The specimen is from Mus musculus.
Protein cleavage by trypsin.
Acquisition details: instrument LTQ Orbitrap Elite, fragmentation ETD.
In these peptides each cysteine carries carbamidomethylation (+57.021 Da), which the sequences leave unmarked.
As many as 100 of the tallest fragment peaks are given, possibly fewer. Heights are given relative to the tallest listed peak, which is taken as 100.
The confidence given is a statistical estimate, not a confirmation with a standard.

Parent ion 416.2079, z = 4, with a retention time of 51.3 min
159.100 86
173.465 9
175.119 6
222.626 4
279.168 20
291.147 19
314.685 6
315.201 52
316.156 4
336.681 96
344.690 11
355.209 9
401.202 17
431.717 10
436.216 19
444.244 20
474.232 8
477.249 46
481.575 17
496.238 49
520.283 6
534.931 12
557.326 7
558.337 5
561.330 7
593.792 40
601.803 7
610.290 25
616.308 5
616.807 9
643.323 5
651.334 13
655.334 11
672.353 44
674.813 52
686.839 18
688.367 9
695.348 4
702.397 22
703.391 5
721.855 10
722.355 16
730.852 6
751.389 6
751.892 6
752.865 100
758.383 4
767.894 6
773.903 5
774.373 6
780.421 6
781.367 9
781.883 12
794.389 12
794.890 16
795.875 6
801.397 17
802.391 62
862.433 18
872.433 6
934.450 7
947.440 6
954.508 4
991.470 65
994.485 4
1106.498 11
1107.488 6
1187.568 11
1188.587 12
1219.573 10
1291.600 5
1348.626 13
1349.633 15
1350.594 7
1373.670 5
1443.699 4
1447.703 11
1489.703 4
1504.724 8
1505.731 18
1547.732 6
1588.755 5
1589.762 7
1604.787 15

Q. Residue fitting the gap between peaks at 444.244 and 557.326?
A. Here the gap is 113.082, a match for leucine or isoleucine (L/I) with its residue mass of 113.084.

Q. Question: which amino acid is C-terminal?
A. R = arginine.

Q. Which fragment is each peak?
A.
mz,ion
175.119,y1
159.100,z1
315.201,z2
444.244,z3
222.626,z3²⁺
557.326,z4
279.168,z4²⁺
672.353,z5
336.681,z5²⁺
801.397,z6
401.202,z6²⁺
593.792,z9²⁺
643.323,z10²⁺
686.839,z11²⁺
291.147,c2
477.249,c4
702.397,c6
862.433,c7
431.717,c7²⁺
991.470,c8
496.238,c8²⁺
1106.498,c9
1219.573,c10
610.290,c10²⁺
1348.626,c11
674.813,c11²⁺
1504.724,c12
752.865,c12²⁺
558.337,z4+H
1349.633,c11 iso1

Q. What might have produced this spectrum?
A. LCSVKPCEDIERR [0.99]

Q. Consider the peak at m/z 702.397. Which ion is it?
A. That's c6 at m/z 702.397, in other words the first 6 residues (LCSVKP), charge 1+.